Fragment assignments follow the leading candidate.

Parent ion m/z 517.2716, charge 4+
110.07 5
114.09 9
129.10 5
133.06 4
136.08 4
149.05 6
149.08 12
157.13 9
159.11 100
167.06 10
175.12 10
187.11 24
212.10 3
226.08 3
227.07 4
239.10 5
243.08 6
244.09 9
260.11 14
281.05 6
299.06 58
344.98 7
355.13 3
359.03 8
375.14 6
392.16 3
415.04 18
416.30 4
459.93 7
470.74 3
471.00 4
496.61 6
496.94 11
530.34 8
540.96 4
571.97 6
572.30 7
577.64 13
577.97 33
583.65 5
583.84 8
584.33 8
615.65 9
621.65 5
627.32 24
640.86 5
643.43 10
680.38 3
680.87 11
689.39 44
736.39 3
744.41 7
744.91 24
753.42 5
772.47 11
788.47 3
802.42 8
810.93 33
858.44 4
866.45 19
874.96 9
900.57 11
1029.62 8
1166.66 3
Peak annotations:
ion	m/z
immonium H	110.07
a2+	159.11
y1+	175.12
b2+	187.11
internal-PN	212.10
internal-QD	244.09
internal-MQ	260.11
internal-MQD	375.14
y3+	416.30
y11+++	459.93
y15++++	470.74
y15++++ iso1	471.00
y4+	530.34
y13+++	540.96
y14+++	583.65
y9++	583.84
y15+++	627.32
y10++	640.86
y5+	643.43
y11-H2O++	680.38
y11-NH3++	680.87
y11++	689.39
y12-H2O++	744.41
y12-NH3++	744.91
y12++	753.42
y6+	772.47
y13-NH3++	802.42
y13++	810.93
y14-NH3++	866.45
y14++	874.96
y7+	900.57
y8+	1029.62
Putative peptide: SVMQDQPNHEKELNKIR 99%
PTMs: none
Calculated monoisotopic mass: 2065.0375 Da
Error: +9.6 ppm
Share of listed intensity explained: 61%
Source protein: Deuterosome assembly protein 1 (DEUP1, Q05D60)
Residues: 333-349
Species: Homo sapiens
Measured neutral mass: 2065.057 Da
Residues whose order the peaks leave open: S1-V2, K15-I16

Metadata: The sample was prepared from Homo sapiens. For these spectra the fragmentation method was HCD.